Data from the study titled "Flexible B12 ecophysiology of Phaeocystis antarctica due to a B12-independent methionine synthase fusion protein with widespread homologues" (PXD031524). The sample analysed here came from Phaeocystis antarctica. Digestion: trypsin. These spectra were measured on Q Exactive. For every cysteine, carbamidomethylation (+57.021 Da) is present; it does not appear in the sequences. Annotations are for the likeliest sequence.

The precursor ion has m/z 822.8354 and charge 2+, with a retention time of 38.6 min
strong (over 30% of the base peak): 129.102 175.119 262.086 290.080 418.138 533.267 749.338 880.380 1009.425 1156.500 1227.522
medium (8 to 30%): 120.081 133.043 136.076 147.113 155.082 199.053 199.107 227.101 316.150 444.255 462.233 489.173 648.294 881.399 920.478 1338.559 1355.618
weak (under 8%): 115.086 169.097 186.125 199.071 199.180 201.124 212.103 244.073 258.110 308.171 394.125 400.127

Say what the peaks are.
175.119 -> y1, 462.233 -> y4, 533.267 -> y5, 648.294 -> y6, 749.338 -> y7, 880.380 -> y8, 1009.425 -> y9, 1156.500 -> y10, 1227.522 -> y11, 290.080 -> b2, 418.138 -> b3, 489.173 -> b4, 1338.559 -> y12-17, 400.127 -> b3-18, 133.043 -> a1, 262.086 -> a2, 258.110 -> internal-EQ, 120.081 -> immonium F

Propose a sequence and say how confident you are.
1. CEQAFEMTDASAER [99%]

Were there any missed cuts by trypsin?
The peptide contains none.

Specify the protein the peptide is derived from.
aconitate hydratase (PANT1444_LOCUS17584, A0A7S0HWX6), residues 624 to 637.

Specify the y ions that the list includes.
y1, y4, y5, y6, y7, y8, y9, y10 and y11.

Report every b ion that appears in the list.
b2, b3 and b4.